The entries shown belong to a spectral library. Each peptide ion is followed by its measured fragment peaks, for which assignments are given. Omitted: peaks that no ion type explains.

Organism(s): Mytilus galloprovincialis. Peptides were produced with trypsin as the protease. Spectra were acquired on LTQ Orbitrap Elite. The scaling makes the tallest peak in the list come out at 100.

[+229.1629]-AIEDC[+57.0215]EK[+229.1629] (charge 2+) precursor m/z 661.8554
(230.170,100) intact tag
(273.213,24) a1
(301.207,41) b1
(359.249,1) y1-NH3
(376.276,18) y1
(386.297,11) a2
(414.292,15) b2
(505.317,8) y2
(515.338,4) a3
(543.335,11) b3
(658.361,29) b4
(665.351,19) y3
(762.360,3) y4-H2O
(780.374,12) y4
(818.388,6) b5
(909.420,13) y5
(947.432,8) b6
(1022.501,8) y6
Reliability: 99%

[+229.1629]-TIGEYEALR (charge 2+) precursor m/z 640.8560
(102.055,11) imm E
(136.076,50) imm Y
(158.093,22) y1-NH3
(175.119,84) y1
(230.170,100) intact tag
(271.177,17) y2-NH3
(300.157,6) int(IGE)
(303.223,17) a1
(331.219,27) b1
(350.136,7) int(GEY)
(359.241,19) y3
(364.153,11) int(YEA)
(416.307,11) a2
(501.325,13) b3
(630.366,61) b4
(651.347,18) y5
(793.427,27) b5
(837.408,15) y7
(922.470,34) b6
(950.486,22) y8
Reliability: 99%